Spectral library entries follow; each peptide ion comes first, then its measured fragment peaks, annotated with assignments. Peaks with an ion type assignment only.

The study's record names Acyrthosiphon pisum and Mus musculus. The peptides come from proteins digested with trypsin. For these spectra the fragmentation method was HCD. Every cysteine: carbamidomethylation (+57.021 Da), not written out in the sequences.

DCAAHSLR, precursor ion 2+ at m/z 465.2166
110.071 / 999 = imm. H
175.119 / 525 = y1
256.651 / 180 = y4^2+
276.065 / 252 = b2
375.235 / 355 = y3
512.293 / 372 = y4
583.330 / 533 = y5
654.367 / 632 = y6
Probability correct: 98%

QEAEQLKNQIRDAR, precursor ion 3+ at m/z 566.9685
173.092 / 115 = internal EA-CO
175.119 / 379 = y1
201.087 / 138 = internal EA
240.098 / 270 = b2-H2O
241.082 / 154 = b2-NH3
246.156 / 999 = y2
258.108 / 132 = b2
312.119 / 113 = b3-NH3
500.787 / 211 = y8^2+
557.329 / 260 = y9^2+
560.964 / 339 = p-H2O^3+
612.844 / 136 = y10-NH3^2+
621.357 / 267 = y10^2+
685.878 / 181 = y11^2+
718.369 / 115 = b12-H2O^2+
721.398 / 355 = y12^2+
855.443 / 151 = y7-NH3
Probability correct: 99%

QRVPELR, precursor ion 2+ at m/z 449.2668
112.087 / 210 = imm. R-NH3
158.092 / 217 = y1-NH3
175.119 / 883 = y1
227.103 / 117 = internal PE
257.653 / 159 = y4^2+
268.140 / 318 = b2-NH3
271.176 / 109 = y2-NH3
285.167 / 214 = b2
288.203 / 999 = y2
367.209 / 114 = b3-NH3
384.235 / 171 = b3
440.262 / 271 = p-H2O^2+
440.753 / 242 = p-NH3^2+
514.298 / 728 = y4
582.335 / 446 = a5
592.319 / 119 = b5-H2O
593.302 / 115 = b5-NH3
610.330 / 876 = b5
613.366 / 422 = y5
695.419 / 152 = a6
723.414 / 189 = b6
Probability correct: 85%

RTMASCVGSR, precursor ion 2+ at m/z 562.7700
112.087 / 167 = imm. R-NH3
133.043 / 105 = imm. C(cam)
157.108 / 142 = y1-H2O
158.092 / 235 = y1-NH3
175.119 / 375 = y1
241.129 / 68 = b2-NH3
245.124 / 91 = y2-NH3
302.146 / 133 = y3-NH3
460.233 / 63 = b4
547.265 / 77 = b5
553.763 / 326 = p-H2O^2+
554.255 / 999 = p-NH3^2+
665.303 / 120 = y6
679.301 / 83 = a6
707.295 / 286 = b6
736.339 / 212 = y7
778.369 / 243 = a7
806.364 / 83 = b7
863.385 / 170 = b8
867.381 / 356 = y8
922.423 / 138 = a9
950.417 / 177 = b9
951.409 / 75 = y9-NH3
968.428 / 559 = y9
Probability correct: 99%